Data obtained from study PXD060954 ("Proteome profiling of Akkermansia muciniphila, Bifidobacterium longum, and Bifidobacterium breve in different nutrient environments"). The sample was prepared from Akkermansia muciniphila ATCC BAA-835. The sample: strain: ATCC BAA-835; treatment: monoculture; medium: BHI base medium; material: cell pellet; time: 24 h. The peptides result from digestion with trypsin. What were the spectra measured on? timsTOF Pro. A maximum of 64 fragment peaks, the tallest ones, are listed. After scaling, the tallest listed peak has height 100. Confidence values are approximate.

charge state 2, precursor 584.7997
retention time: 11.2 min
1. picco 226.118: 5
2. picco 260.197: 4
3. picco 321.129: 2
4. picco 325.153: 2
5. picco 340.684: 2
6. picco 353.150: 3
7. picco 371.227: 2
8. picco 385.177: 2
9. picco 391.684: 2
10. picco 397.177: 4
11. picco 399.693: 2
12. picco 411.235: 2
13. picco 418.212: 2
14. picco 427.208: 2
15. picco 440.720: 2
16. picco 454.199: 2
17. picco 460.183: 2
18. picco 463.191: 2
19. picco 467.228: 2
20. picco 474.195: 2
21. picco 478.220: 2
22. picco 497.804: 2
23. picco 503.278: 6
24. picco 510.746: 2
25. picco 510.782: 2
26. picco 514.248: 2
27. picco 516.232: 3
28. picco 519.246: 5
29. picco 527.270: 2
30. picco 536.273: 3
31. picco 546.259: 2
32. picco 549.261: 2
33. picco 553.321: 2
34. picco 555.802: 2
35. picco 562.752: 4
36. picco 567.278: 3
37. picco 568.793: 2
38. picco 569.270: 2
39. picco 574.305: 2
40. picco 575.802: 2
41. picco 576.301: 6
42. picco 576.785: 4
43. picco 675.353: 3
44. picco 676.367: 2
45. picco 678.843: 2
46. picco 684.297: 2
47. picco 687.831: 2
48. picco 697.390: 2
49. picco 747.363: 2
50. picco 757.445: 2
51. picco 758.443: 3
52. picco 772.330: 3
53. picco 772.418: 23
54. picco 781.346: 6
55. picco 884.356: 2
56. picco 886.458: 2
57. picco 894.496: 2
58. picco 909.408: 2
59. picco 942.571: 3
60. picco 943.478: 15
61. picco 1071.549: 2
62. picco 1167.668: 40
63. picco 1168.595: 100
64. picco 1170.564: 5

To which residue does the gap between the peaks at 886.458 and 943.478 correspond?
The two peaks differ by 57.020; this matches glycine (G), residue mass 57.021.

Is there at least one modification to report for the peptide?
Negative.

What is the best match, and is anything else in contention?
PQGNPTADQLK
Reliability: secure, 99%

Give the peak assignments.
y2 = 260.197, y4 = 503.278, y7 = 772.418, y8 = 886.458, y9 = 943.478, y10 = 1071.549, y10++ = 536.273, b2 = 226.118, b4 = 397.177, b8 = 781.346, b9 = 909.408, y3-NH3 = 371.227, y10-H2O++ = 527.270, parent-H2O++ = 575.802, parent = 1168.595

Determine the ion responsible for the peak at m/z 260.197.
m/z 260.197 represents y2, namely the last 2 residues (LK), charge 1+.

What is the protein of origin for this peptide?
Dihydrodipicolinate synthetase (Amuc_1946, B2UNP3), residues 278 to 288.

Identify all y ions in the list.
y2, y4, y7, y8, y9 and y10.